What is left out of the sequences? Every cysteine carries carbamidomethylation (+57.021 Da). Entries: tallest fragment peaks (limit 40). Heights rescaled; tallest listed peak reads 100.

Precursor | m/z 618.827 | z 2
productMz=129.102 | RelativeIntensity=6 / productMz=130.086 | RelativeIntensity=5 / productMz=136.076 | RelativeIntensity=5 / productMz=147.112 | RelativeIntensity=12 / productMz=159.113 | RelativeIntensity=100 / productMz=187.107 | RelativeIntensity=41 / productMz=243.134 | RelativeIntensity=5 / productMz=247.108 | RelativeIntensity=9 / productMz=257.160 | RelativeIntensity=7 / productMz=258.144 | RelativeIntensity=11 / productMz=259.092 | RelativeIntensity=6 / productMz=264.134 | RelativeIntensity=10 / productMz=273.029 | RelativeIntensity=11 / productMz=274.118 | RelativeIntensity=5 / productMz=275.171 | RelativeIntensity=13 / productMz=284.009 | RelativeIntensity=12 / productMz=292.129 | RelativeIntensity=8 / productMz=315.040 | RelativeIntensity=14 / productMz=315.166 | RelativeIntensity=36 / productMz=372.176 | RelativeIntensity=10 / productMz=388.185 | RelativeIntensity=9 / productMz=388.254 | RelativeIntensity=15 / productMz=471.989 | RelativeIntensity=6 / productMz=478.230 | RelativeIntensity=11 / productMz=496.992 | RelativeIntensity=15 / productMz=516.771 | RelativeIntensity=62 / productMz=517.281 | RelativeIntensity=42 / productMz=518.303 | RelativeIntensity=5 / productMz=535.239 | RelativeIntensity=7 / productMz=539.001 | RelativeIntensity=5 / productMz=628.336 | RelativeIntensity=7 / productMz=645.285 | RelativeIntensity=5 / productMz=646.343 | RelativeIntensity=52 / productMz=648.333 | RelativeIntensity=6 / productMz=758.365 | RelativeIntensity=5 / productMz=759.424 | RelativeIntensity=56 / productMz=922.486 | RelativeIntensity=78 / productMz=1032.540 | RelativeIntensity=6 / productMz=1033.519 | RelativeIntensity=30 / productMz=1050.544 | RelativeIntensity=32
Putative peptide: SVQYIEELQK
Assignment confidence: high
PTMs: none | Formula: C55H89N13O19 | Calculated mass: 1235.6398 Da | Matched intensity: 80% | Protein: Ras-specific guanine nucleotide-releasing factor RalGPS2 (RALGPS2, Q86X27) | Position in protein: 262-271 | Species: Homo sapiens | Precursor neutral mass: 1235.639 Da
Assigned peaks: y1 147.112 | y2 275.171 | y3 388.254 | y5 646.343 | y6 759.424 | y7 922.486 | y8 1050.544 | b2 187.107 | b3 315.166 | b4 478.230 | y1-H2O 129.102 | y1-NH3 130.086 | y2-H2O 257.160 | y2-NH3 258.144 | y8-H2O 1032.540 | y8-NH3 1033.519 | y8-H2O++ 516.771 | a2 159.113 | internal IE 243.134 | internal EE 259.092 | internal QY-CO 264.134 | internal QY 292.129 | internal IEE 372.176 | internal YIEE 535.239 | Y immonium 136.076

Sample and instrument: Sample organism: Homo sapiens. For these spectra the fragmentation method was HCD.